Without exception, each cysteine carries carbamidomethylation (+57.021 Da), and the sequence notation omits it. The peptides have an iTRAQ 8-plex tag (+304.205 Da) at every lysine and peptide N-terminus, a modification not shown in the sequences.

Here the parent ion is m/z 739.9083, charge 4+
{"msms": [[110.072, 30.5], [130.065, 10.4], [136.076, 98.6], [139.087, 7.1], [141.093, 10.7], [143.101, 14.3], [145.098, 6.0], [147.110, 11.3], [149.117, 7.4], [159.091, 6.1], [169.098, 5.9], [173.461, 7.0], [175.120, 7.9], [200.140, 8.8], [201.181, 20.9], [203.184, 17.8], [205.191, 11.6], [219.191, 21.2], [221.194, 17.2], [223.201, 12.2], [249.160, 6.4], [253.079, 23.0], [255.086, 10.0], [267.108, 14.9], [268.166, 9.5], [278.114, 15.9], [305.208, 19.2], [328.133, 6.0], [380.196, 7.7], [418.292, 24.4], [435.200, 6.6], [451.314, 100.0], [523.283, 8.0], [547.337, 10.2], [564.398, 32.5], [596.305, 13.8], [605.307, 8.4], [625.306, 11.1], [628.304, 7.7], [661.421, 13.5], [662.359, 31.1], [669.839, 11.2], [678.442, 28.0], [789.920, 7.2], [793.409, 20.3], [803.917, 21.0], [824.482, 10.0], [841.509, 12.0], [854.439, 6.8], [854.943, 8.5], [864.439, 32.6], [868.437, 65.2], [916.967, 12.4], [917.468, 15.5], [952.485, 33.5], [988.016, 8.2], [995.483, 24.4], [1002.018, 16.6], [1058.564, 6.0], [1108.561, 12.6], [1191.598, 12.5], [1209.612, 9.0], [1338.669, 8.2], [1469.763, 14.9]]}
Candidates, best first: {"IEDMAMLTFLHEPAVLYNLK": "99%"}
Modifications: only the fixed ones; Molecular formula: C122[13C]14H218N30[15N]2O36S2; Theoretical neutral mass: 2955.6063 Da; Error: -0.8 ppm; Backbone bonds with an ion: 18 of 19; Observed mass: 2955.604 Da; Order not shown by the fragments: F9-L10
Fragment matches: 110.07 is imm. H, 136.08 is imm. Y, 169.10 is int(PA), 267.11 is int(HE), 268.17 is int(PAV), 278.11 is int(YN), 418.29 is b1, 435.20 is int(HEPA), 451.31 is y1, 547.34 is b2, 564.40 is y2, 661.42 is y3-NH3, 662.36 is b3, 678.44 is y3, 793.41 is b4, 803.92 is b11++, 824.48 is y4-NH3, 841.51 is y4, 864.44 is b5, 868.44 is b12++, 916.97 is b13++, 917.47 is b13++ isotope, 952.49 is b14++, 995.48 is b6, 1002.02 is b15++, 1058.56 is b16++, 1108.56 is b7, 1191.60 is b8-H2O, 1209.61 is b8, 1338.67 is b9-H2O, 1469.76 is b10

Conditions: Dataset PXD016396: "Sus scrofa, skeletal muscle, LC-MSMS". Sample source (organism): Sus scrofa domesticus. Experimental condition: run type: fraction series; strain: Duroc x Landrace x Large White crossbred; material: longissimus dorsi skeletal muscle; multiplexed diets: control (1.31% lysine), lysine deficiency (0.83% lysine), lysine rescue, pooled reference; fraction: 8. The proteins underwent trypsin digestion. The instrument in this experiment was Orbitrap Fusion; ions were fragmented by HCD.